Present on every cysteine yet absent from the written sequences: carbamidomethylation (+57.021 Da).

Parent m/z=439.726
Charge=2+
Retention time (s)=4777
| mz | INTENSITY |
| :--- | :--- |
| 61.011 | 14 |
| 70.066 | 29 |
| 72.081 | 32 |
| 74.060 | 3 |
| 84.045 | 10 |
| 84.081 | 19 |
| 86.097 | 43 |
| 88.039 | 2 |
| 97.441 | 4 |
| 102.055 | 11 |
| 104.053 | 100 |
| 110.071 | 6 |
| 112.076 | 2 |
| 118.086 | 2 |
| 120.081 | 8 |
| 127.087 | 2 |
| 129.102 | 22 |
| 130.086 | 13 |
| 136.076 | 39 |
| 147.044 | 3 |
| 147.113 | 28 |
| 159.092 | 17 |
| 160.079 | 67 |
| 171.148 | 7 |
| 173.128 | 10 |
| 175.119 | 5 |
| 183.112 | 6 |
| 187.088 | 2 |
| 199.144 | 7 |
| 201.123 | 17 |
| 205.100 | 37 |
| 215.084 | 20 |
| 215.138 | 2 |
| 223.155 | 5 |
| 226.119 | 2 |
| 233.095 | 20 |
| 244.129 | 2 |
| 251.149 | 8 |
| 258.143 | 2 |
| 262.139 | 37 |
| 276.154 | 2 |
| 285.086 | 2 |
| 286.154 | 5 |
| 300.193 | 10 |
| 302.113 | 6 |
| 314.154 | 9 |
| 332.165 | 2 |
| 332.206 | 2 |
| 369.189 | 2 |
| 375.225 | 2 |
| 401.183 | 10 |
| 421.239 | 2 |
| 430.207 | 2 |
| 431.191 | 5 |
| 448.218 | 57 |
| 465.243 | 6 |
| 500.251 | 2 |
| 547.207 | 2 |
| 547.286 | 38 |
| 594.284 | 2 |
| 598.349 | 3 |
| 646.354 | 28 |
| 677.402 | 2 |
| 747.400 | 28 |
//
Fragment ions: y1 +K 147.113, y2 +D 262.139, y3 +W 448.218, y4 +V 547.286, y5 +V 646.354, y6 +T 747.400, b2 +MT 233.095, b3 +V 332.165, y1-H2O 129.102, y1-NH3 130.086, y2-H2O 244.129, y3-H2O 430.207, y3-NH3 431.191, b2-H2O 215.084, b3-H2O 314.154, a2 205.100, int. VV-CO 171.148, int. TV-CO 173.128, int. TV-H2O 183.112, int. VV 199.144, int. TV 201.123, int. VW 286.154, int. TVV 300.193, int. WD 302.113, int. VWD 401.183, int. VVWD 500.251, imm V 72.081, imm T 74.060, imm K-NH3 84.081, imm D 88.039, imm M 104.053, imm W 159.092
Interpretation: MTVVWDK
Certainty: very high, 99%
Theoretical neutral mass: 877.4368 Da
Share of listed intensity explained: 67%
Cleavages seen: 6 of 6
Taxon: Mus musculus
Residues whose order the peaks leave open: none

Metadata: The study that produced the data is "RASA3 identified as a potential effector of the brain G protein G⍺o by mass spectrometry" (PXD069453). The analysed material came from Mus musculus. Sample details: material: whole brain lysate immunoprecipitate; treatment: anti-Gαo IP, GTPγS; dose: 100 µM nucleotide; extract: gel plug in-gel tryptic digest. Enzymatic digestion was performed using trypsin. The instrument used was Q Exactive Plus.